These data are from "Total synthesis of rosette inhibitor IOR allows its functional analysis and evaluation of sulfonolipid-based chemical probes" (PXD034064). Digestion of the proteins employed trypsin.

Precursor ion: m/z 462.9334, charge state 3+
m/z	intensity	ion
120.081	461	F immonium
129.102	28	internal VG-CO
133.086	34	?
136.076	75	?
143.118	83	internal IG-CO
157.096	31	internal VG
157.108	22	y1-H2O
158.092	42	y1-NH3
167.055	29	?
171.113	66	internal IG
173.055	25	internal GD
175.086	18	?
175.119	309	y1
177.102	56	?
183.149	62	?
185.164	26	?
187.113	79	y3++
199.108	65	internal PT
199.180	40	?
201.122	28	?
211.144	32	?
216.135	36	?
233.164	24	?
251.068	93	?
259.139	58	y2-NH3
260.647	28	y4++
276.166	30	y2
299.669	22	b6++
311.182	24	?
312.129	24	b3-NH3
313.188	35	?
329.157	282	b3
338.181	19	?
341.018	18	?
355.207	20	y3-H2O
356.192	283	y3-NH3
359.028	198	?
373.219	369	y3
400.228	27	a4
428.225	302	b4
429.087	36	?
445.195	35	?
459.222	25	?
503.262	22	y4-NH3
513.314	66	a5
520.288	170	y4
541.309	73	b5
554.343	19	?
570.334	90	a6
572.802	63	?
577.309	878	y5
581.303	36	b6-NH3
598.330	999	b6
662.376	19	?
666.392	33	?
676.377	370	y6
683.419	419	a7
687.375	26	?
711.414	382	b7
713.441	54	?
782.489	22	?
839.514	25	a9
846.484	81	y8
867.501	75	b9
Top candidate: RGDVIGIVGFPTR
Estimated probability: 99%
Modifications: none
Bonds covered: 10 of 12
Protein match: Lysine--tRNA ligase (PTSG_01071, F2TYB2)
Protein's organism: Salpingoeca rosetta
Observed mass: 1385.778 Da